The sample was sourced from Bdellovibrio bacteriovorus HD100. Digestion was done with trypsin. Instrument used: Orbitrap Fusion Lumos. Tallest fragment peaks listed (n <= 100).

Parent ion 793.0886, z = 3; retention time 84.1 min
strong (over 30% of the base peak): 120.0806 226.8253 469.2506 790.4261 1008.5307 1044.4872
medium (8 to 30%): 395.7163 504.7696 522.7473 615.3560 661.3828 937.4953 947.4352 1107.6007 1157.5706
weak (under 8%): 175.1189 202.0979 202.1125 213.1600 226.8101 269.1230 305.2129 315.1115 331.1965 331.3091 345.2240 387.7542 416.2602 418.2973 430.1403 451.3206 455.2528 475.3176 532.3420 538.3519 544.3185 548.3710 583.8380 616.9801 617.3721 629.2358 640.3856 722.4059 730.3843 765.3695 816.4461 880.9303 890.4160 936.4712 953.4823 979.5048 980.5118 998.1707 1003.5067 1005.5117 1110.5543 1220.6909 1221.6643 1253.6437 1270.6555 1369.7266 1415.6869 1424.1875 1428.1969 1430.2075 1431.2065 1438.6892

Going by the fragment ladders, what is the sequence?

From precursor m/z 793.0886 and charge 3+, the neutral mass comes to 2376.244 Da.

y fragments, read from the C-terminus, starting with one water and one proton (19.018):
y1 175.1189: +156.1011 = R
y3 345.2240: +170.1051 = possibly A + V, or G + L/I
y4 416.2602: +71.0362 = A
y5 544.3185: +128.0583 = Q
y6 615.3560: +71.0375 = A
y7 730.3843: +115.0283 = D
y8 890.4160: +160.0317 = C(+57.02)
y9 947.4352: +57.0192 = G
y10 1044.4872: +97.0520 = P
y11 1157.5706: +113.0834 = L/I
y12 1270.6555: +113.0849 = L/I
y13 1369.7266: +99.0711 = V
Delta mass, final y ion to intact peptide (MH+): 1007.52 = a gap of unknown composition

The b ladder begins at 1.007 (a proton) and is read from the N-terminus:
b1 418.2973: +417.2900 = L/I with the terminal +304.21
b2 475.3176: +57.0203 = G
b3 532.3420: +57.0244 = G
b4 661.3828: +129.0408 = E
b5 790.4261: +129.0433 = E
b6 937.4953: +147.0692 = F
b7 1008.5307: +71.0354 = A
b8 1107.6007: +99.0700 = V
b9 1220.6909: +113.0902 = L/I

Partial sequence: [TMTpro]-LGGEEFAVLLPGC[Carbamidomethyl]DAQA{170.1051}R. Any L could be I.

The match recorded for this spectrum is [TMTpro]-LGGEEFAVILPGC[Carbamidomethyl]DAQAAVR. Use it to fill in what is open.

Gap 170.1051 -> AV (170.106)
Peptide mass: 2376.243 Da (calculated).

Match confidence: 99%
Identified fragments:
| m/z | ion |
|---|---|
| 175.1189 | y1 |
| 345.2240 | y3 |
| 416.2602 | y4 |
| 544.3185 | y5 |
| 615.3560 | y6 |
| 730.3843 | y7 |
| 890.4160 | y8 |
| 947.4352 | y9 |
| 1044.4872 | y10 |
| 522.7473 | y10^2 |
| 1157.5706 | y11 |
| 1270.6555 | y12 |
| 1369.7266 | y13 |
| 418.2973 | b1 |
| 475.3176 | b2 |
| 532.3420 | b3 |
| 661.3828 | b4 |
| 790.4261 | b5 |
| 937.4953 | b6 |
| 1008.5307 | b7 |
| 1107.6007 | b8 |
| 1220.6909 | b9 |
| 213.1600 | internal VI |
| 315.1115 | internal PGC[Carbamidomethyl] |
| 430.1403 | internal PGC[Carbamidomethyl]D |
| 629.2358 | internal PGC[Carbamidomethyl]DAQ |
| 120.0806 | Imm-F |
| 305.2129 | whole tag |